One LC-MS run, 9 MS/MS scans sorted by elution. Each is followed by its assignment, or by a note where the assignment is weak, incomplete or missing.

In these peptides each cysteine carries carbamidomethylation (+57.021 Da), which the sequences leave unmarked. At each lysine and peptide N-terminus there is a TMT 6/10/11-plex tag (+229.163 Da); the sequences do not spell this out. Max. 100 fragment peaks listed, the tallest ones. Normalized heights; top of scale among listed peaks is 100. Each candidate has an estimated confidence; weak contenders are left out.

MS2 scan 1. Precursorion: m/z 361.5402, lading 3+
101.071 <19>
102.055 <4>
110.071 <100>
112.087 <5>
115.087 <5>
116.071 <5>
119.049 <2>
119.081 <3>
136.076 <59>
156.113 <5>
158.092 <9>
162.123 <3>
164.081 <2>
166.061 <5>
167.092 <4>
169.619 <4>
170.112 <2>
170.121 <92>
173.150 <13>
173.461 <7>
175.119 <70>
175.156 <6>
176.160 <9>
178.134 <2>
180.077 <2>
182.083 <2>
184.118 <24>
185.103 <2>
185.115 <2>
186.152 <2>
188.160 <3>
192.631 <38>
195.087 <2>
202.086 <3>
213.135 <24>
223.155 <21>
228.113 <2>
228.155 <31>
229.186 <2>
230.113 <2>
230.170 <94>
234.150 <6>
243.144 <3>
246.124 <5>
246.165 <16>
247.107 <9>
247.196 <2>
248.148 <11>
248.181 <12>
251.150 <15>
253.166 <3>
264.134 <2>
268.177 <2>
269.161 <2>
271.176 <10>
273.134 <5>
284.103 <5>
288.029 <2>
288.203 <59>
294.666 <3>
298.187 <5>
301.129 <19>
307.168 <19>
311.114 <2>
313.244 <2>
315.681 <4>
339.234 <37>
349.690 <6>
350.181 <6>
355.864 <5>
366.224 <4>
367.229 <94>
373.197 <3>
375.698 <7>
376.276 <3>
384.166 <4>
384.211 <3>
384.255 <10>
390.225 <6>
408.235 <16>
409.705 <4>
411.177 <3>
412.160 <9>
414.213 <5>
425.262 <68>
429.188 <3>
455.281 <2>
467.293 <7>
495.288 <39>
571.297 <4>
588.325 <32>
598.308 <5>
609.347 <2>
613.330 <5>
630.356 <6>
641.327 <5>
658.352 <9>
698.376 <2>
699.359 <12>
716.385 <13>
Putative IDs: unidentified

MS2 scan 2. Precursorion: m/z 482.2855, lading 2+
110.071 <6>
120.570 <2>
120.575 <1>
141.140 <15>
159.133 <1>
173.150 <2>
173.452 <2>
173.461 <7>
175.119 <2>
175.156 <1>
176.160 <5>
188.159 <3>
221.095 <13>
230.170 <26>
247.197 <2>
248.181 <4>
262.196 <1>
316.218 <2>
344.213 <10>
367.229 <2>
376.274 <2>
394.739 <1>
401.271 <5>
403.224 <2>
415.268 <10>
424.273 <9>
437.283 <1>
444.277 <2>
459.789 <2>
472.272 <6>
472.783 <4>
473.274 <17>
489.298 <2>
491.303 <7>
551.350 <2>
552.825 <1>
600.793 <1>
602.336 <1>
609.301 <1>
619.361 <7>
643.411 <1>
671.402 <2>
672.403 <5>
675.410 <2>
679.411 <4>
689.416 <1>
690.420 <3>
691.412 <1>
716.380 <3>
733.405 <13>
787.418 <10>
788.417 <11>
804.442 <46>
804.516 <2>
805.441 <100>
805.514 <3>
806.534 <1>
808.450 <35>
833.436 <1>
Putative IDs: none found

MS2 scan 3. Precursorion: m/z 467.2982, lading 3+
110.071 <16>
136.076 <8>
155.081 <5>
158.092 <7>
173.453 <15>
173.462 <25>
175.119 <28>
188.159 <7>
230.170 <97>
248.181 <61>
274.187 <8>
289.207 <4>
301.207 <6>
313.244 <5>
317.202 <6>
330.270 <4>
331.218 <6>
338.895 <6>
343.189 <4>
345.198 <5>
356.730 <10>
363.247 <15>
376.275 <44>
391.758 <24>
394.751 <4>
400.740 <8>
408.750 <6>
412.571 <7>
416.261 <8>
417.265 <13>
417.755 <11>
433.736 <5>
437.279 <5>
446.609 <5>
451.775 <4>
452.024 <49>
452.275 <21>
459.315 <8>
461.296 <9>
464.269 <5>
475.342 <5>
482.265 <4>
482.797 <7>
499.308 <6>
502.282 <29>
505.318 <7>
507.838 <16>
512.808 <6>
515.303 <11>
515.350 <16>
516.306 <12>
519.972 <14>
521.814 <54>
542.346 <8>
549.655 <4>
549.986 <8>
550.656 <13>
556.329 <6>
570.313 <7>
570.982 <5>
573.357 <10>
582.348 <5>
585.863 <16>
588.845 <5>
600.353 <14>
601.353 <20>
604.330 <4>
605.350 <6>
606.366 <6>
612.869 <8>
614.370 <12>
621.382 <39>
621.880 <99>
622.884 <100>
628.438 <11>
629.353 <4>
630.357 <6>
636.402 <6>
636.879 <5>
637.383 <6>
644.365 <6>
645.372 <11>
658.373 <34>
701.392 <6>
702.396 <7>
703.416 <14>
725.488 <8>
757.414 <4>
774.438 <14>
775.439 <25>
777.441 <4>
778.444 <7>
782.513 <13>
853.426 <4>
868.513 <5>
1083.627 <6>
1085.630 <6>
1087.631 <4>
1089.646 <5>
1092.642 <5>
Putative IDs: {"SQGVGPIRK": 0.70}
Identified fragments: [(376.275, "y1"), (542.346, "y8 2+"), (317.202, "b1"), (502.282, "b3"), (601.353, "b4"), (658.373, "b5"), (868.513, "b7"), (512.808, "b8 2+"), (515.350, "y2-NH3"), (628.438, "y3-NH3"), (725.488, "y4-NH3"), (363.247, "y4-NH3 2+"), (782.513, "y5-NH3"), (391.758, "y5-NH3 2+"), (289.207, "a1"), (417.265, "a2"), (573.357, "a4"), (461.296, "precursor-H2O 3+"), (230.170, "whole tag")]

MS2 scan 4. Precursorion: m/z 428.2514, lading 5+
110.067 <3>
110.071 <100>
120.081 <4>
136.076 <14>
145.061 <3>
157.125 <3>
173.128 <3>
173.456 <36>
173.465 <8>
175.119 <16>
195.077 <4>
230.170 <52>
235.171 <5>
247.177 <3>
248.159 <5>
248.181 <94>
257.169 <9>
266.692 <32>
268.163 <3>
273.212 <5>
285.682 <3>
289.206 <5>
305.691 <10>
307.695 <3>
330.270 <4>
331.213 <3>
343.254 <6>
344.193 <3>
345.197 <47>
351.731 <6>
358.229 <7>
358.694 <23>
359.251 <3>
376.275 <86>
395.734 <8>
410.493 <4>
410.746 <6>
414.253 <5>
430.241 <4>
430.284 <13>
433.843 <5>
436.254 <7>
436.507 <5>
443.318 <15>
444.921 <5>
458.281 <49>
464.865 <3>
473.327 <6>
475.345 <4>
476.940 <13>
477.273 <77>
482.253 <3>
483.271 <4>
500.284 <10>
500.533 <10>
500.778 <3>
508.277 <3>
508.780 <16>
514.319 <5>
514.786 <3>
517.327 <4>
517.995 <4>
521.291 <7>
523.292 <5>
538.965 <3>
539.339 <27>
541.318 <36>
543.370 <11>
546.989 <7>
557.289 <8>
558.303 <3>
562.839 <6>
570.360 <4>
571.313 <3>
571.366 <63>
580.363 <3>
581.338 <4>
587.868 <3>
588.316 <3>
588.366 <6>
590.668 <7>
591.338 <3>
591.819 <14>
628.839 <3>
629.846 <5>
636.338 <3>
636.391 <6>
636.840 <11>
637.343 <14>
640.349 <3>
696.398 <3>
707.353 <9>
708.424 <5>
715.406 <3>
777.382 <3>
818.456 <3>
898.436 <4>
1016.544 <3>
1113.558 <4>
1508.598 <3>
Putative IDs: unassigned

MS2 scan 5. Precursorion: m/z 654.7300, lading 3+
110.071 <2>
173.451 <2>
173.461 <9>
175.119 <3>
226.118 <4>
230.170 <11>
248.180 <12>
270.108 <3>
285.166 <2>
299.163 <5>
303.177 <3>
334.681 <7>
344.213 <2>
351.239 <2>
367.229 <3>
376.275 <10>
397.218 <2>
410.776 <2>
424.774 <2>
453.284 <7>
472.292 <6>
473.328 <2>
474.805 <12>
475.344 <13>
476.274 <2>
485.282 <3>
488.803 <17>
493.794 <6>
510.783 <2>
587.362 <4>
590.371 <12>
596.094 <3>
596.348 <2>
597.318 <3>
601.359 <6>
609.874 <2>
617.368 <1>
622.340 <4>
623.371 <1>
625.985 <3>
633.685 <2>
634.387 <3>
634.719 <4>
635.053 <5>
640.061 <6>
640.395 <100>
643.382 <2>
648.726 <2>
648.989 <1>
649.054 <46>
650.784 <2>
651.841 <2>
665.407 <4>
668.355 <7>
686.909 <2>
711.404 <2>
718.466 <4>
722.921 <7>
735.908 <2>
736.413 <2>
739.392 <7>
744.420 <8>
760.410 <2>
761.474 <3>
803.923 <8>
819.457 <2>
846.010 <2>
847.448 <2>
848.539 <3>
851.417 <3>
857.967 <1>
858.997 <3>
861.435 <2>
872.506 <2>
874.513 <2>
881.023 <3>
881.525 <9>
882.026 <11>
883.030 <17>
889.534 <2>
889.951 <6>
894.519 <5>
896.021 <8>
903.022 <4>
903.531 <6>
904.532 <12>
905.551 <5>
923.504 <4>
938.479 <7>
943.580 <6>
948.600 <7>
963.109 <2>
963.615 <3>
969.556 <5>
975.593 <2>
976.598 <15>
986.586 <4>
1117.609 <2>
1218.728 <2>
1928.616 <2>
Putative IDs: unassigned

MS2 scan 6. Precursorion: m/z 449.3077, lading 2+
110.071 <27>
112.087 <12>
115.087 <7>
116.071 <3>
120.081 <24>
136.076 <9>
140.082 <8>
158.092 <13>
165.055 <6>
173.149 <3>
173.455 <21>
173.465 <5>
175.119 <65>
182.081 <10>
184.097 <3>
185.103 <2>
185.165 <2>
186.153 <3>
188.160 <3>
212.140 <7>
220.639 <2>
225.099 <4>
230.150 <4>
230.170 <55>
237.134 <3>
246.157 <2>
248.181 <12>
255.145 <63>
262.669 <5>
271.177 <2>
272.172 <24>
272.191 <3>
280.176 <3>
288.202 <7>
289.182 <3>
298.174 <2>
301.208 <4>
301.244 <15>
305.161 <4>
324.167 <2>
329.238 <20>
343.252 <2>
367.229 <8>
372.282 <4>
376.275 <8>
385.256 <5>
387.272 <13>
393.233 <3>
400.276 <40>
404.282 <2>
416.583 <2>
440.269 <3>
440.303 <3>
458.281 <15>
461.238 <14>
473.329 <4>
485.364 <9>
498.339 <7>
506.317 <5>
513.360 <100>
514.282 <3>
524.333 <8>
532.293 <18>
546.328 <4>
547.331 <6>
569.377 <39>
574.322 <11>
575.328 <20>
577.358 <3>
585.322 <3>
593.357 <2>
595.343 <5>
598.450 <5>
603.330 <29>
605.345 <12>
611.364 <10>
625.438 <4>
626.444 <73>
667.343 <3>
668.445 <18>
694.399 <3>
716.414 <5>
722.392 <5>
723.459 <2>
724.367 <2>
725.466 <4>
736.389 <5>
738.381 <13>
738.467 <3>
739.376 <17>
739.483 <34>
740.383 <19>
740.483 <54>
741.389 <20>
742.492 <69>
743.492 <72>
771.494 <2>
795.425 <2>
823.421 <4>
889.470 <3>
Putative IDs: none found

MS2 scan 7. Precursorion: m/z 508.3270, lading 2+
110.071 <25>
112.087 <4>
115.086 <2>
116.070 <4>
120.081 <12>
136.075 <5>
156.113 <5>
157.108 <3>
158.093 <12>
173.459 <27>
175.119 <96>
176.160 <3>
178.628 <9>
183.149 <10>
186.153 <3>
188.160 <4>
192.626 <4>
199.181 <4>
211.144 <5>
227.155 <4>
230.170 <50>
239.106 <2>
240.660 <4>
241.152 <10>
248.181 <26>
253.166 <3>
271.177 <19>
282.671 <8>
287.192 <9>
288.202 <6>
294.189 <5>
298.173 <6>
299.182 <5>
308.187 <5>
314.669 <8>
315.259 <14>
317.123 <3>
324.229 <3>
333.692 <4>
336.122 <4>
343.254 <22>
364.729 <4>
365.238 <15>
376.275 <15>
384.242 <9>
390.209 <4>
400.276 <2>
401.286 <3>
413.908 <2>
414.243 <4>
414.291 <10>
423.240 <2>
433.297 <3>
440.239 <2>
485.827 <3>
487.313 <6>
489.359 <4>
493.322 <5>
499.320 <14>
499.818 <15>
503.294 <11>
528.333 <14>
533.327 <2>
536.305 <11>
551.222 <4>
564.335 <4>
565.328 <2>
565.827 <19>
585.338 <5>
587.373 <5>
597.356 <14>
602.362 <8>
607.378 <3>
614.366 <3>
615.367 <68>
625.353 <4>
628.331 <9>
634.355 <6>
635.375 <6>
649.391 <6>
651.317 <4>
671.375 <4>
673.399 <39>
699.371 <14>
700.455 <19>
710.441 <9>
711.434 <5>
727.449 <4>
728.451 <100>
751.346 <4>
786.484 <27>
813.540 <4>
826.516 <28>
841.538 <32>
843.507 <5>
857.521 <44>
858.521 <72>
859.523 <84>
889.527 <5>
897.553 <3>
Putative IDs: {"LANSLIR": 0.75}
Identified fragments: [(175.119, "y1"), (288.202, "y2"), (401.286, "y3"), (602.362, "y5"), (673.399, "y6"), (343.254, "b1"), (414.291, "b2"), (528.333, "b3"), (615.367, "b4"), (728.451, "b5"), (841.538, "b6"), (157.108, "y1-H2O"), (158.093, "y1-NH3"), (271.177, "y2-NH3"), (585.338, "y5-NH3"), (597.356, "b4-H2O"), (710.441, "b5-H2O"), (315.259, "a1"), (587.373, "a4"), (700.455, "a5"), (813.540, "a6"), (499.320, "precursor-H2O 2+"), (499.818, "precursor-NH3 2+"), (112.087, "imm. R-NH3"), (230.170, "whole tag")]

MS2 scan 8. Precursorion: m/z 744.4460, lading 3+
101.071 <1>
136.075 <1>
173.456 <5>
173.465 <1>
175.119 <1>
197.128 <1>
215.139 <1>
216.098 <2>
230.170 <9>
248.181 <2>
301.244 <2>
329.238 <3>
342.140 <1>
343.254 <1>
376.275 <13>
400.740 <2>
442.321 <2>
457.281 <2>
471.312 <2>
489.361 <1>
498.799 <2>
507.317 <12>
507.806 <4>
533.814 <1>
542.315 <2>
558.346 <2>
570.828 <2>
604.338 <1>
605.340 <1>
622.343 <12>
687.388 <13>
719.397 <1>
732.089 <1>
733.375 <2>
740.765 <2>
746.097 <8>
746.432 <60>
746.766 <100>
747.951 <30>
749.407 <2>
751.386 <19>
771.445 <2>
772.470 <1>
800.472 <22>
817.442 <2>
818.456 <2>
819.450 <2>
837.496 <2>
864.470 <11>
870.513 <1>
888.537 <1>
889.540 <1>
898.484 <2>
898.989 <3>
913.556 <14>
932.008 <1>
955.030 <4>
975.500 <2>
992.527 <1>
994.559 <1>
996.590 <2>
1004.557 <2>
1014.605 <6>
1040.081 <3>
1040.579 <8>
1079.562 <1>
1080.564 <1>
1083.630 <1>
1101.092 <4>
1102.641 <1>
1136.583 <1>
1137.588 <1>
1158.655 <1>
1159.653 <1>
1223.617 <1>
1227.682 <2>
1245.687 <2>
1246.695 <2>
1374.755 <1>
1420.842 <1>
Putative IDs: no reliable match

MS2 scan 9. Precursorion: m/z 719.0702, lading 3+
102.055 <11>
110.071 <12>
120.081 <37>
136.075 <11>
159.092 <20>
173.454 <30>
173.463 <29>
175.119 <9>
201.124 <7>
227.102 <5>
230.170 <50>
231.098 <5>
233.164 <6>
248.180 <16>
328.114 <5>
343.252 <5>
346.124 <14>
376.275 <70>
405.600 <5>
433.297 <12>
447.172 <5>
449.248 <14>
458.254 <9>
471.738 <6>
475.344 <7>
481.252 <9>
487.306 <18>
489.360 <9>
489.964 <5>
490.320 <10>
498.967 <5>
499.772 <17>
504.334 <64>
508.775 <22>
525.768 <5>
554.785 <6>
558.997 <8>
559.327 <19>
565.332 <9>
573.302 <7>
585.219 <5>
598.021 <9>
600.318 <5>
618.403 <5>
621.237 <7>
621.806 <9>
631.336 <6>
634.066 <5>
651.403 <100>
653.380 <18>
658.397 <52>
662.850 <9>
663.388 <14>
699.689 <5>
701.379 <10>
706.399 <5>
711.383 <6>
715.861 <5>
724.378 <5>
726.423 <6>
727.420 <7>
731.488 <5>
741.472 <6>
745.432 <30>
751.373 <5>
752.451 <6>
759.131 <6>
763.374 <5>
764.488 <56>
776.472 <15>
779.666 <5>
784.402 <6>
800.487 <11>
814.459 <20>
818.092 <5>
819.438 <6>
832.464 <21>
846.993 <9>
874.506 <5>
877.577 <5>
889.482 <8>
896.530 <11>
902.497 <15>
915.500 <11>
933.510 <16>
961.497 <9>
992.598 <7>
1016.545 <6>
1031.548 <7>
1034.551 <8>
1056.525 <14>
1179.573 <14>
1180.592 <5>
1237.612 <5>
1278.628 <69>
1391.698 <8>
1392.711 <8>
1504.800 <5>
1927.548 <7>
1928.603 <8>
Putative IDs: {"ESLVSSTTEDILFQK": 0.99}
Protein's organism: Homo sapiens
Identified fragments: [(376.275, "y1"), (504.334, "y2"), (651.403, "y3"), (764.488, "y4"), (877.577, "y5"), (992.598, "y6"), (559.327, "b3"), (658.397, "b4"), (745.432, "b5"), (832.464, "b6"), (933.510, "b7"), (1034.551, "b8"), (1278.628, "b10"), (1391.698, "b11"), (1504.800, "b12"), (487.306, "y2-NH3"), (727.420, "b5-H2O"), (814.459, "b6-H2O"), (915.500, "b7-H2O"), (1016.545, "b8-H2O"), (201.124, "int SL"), (231.098, "int TE"), (328.114, "int TED-H2O"), (346.124, "int TED"), (447.172, "int TTED"), (102.055, "imm. E"), (120.081, "imm. F"), (230.170, "whole tag"), (1392.711, "b11 M+1")]

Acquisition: The biological source of the sample is Homo sapiens. Recorded for this sample: material: sperm from semen; clinical group: normal. Proteins were digested with trypsin. Instrument and fragmentation method: Orbitrap Fusion, HCD.